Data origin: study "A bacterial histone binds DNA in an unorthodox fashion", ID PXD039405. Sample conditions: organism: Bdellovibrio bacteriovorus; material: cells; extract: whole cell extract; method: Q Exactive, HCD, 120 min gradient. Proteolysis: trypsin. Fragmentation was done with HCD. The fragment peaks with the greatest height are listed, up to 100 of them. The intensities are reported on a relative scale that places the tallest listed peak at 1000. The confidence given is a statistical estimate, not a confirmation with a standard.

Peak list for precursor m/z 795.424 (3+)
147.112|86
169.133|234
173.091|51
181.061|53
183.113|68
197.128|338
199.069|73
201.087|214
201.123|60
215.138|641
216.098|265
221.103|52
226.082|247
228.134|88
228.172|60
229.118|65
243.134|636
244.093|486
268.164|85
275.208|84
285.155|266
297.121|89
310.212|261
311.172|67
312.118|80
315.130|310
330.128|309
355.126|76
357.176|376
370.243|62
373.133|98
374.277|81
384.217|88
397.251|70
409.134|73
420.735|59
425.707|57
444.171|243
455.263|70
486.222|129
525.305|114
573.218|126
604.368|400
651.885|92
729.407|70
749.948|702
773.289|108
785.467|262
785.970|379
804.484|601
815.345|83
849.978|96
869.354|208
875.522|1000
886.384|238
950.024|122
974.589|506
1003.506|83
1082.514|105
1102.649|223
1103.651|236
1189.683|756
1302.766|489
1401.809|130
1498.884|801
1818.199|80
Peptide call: IENEAEEAPVLSQVATVTEVKK, very high, 99%
Modifications: none
Chemical formula: C103H174N26O38
Calculated mass: 2383.2482 Da
Protein match: Porin (Bd0574, Q6MQA4)
Location: 41-62
Protein's organism: Bdellovibrio bacteriovorus
Neutral mass: 2383.250 Da
Stretches of unproven order: I1-E2, A5-E6, P9-V10, T16-V17, T18-E19
Peak annotations: 147.11 y1; 169.13 PV-CO internal; 173.09 AT internal; 183.11 LS-H2O internal; 197.13 PV internal; 201.09 EA internal; 201.12 LS internal; 215.14 a2; 216.10 SQ internal; 226.08 EN-H2O internal; 228.13 QV internal; 228.17 VK internal; 229.12 EV internal; 243.13 b2; 244.09 EN internal; 268.16 APV internal; 275.21 y2; 297.12 NEA-H2O internal; 310.21 PVL internal; 312.12 EAE-H2O internal; 315.13 NEA internal; 330.13 EAE internal; 355.13 ENE-H2O internal; 357.18 b3; 373.13 ENE internal; 374.28 y3; 444.17 ENEA internal; 486.22 b4; 525.31 PVLSQ internal; 604.37 y5; 651.89 y12 2+; 749.95 y14 2+; 785.47 y15 2+; 785.97 y15 2+ iso1; 804.48 y7; 815.35 b7; 849.98 y16 2+; 869.35 b8-NH3; 875.52 y8; 886.38 b8; 950.02 y18 2+; 974.59 y9; 1082.51 b10; 1102.65 y10; 1103.65 y10 iso1; 1189.68 y11; 1302.77 y12; 1498.88 y14